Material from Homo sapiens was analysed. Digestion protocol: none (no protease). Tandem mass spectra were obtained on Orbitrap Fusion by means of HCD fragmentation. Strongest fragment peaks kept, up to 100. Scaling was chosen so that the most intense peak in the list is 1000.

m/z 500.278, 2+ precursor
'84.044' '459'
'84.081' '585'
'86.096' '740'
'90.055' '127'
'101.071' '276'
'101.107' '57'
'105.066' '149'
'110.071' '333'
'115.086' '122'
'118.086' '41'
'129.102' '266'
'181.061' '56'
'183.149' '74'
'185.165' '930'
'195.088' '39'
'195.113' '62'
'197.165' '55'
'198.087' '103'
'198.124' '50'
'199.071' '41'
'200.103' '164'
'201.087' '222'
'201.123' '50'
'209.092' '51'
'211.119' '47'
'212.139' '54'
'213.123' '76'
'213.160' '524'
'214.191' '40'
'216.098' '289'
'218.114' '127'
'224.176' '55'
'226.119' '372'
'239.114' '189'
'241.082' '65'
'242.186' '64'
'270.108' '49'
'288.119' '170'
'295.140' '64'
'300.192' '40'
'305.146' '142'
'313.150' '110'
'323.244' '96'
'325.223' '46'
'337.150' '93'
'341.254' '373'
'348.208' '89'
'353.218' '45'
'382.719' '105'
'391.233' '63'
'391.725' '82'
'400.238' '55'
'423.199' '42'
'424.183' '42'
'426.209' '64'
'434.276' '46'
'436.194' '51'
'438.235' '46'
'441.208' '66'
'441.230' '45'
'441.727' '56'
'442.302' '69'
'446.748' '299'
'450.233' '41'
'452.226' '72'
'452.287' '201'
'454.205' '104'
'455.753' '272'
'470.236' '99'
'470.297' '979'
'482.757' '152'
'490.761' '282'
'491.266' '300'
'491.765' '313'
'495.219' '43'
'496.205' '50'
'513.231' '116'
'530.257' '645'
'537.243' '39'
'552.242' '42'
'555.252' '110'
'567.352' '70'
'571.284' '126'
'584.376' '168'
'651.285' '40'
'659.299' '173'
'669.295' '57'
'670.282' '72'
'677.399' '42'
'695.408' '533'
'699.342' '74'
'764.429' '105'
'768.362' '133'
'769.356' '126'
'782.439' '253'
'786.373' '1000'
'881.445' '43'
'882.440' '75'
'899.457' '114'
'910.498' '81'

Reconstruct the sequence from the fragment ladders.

The precursor m/z of 500.278 at charge 2+ translates to a neutral mass of 998.541 Da.

Here is the y series, read from the C-terminus and starting from water plus a proton (19.018):
y1 90.055: +71.037 = A
y2 218.114: +128.059 = Q
y3 305.146: +87.032 = S
y5 530.257: +225.111 = a gap (could be P + Q, in either order)
y6 659.299: +129.042 = E
Taking the last y ion from MH+ leaves 340.25 = an open gap

Start at 1.007 (a proton) and follow the b series from the N-terminus:
b2 242.186: +241.179 = a gap (could be K + L/I, in either order)
b3 341.254: +99.068 = V
b4 470.297: +129.043 = E
b5 567.352: +97.055 = P
b6 695.408: +128.056 = Q
b7 782.439: +87.031 = S
b8 910.498: +128.059 = Q
From the last b ion to the whole peptide (MH+, less water): 71.04 = A

Result: {241.179}VEPQSQA, incomplete where a mass is shown.

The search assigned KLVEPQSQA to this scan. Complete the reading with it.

Gap 241.179 -> KL (241.179)
Total: 998.540 Da calculated, 998.541 Da from the precursor.

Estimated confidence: confident, 99%
Peak labels:
imm. E-H2O: 84.044
imm. K-NH3: 84.081
imm. L/I: 86.096
y1: 90.055
imm. Q: 101.071
a1: 101.107
QS-H2O internal: 198.087
PQ-CO internal: 198.124
y2-H2O: 200.103
y2-NH3: 201.087
a2: 214.191
QS internal: 216.098
y2: 218.114
b2-H2O: 224.176
PQ internal: 226.119
b2: 242.186
y3-NH3: 288.119
PQS-H2O internal: 295.140
y3: 305.146
PQS internal: 313.150
b3-H2O: 323.244
b3: 341.254
b6^2: 348.208
b7-H2O^2: 382.719
b7^2: 391.725
PQSQ internal: 441.208
a4: 442.302
b8-H2O^2: 446.748
b4-H2O: 452.287
b8^2: 455.753
b4: 470.297
prec-NH3^2: 491.765
y5-NH3: 513.231
y5: 530.257
b5: 567.352
y6: 659.299
b6-H2O: 677.399
b6: 695.408
b7-H2O: 764.429
b7: 782.439
b8: 910.498
Another precursor seems to contribute: VLSQTHTNV, 2+, precursor 499.77. Ions: y1 118.086, b2 213.160, b3 300.192, y4 470.236, y5 571.284, y6 699.342, y7 786.373, b8 881.445, y8 899.457